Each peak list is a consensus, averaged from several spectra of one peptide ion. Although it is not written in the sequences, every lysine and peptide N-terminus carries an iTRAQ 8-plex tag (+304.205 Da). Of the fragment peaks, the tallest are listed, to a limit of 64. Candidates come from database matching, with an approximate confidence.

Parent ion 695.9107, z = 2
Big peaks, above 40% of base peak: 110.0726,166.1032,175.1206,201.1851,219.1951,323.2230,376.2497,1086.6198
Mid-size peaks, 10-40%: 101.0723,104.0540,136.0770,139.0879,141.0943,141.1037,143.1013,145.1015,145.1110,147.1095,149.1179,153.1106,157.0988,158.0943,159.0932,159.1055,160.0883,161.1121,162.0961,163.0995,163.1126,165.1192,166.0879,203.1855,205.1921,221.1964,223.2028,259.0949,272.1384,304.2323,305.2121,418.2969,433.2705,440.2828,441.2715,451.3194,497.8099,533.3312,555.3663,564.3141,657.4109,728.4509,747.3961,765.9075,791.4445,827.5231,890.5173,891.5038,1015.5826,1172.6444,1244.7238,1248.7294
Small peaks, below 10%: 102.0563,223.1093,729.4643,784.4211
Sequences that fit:
1. AGMVAGVIVNR - confident
Elemental formula: C53[13C]7H107N18[15N]O16S
Monoisotopic mass: 1389.8069 Da
Matched intensity: 22%
Bond coverage: 8 of 10
Protein match: Uridine phosphorylase (udp, P12758)
Residues: 213-223
Stretches of unproven order: I8-N10
Peak labels: y1 175.1206; b1 376.2497; cleaved tag 305.2121; y10 1015.5826; b3 564.3141; y7 728.4509; b2 433.2705; y1-NH3 158.0943; b6 791.4445; b7 890.5173; y2-NH3 272.1384; imm M 104.0540; y8 827.5231; y6 657.4109; y7 iso1 729.4643

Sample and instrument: Organism of origin: Escherichia coli. The spectra were recorded with HCD fragmentation.